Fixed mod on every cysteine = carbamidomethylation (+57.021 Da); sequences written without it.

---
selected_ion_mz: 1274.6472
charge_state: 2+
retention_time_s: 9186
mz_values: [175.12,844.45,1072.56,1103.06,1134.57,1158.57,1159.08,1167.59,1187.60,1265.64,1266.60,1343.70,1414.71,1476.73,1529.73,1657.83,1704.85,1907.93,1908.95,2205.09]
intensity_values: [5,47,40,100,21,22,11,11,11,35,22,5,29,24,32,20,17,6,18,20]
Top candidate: SKQPSLSYKDAGVDIDAGEALVER
How sure: very likely
Alternatives: n/a
Modified residues: none; Precursor error: -0.7 ppm; Explained intensity: 88%; Cleavages seen: 10 of 23; From protein: Phosphoribosylformylglycinamidine cyclo-ligase (purM, Q88MA9); Organism: Pseudomonas putida; Measured neutral mass: 2547.280 Da
Fragment matches:
175.12	y_1
844.45	y_8
1072.56	y_10
1103.06	y_21++
1134.57	b_10
1158.57	y_22-NH3++
1187.60	y_11
1265.64	parent-H2O++
1343.70	y_13
1414.71	y_14
1476.73	b_14
1529.73	y_15
1657.83	y_16
1704.85	b_16
1907.93	y_18
2205.09	y_21

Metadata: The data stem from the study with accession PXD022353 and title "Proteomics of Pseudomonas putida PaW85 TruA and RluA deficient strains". The sample was taken from Pseudomonas putida KT2440. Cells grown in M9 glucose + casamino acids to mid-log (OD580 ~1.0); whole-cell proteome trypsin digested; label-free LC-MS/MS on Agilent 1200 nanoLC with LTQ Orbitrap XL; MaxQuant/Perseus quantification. Conditions of this sample: strain: PaW85 (KT2440 isogenic); material: whole cells; genotype: rluA deletion; medium: M9 glucose + casamino acids; time: mid-log phase. Digestion: trypsin. Instrument of acquisition: LTQ Orbitrap XL.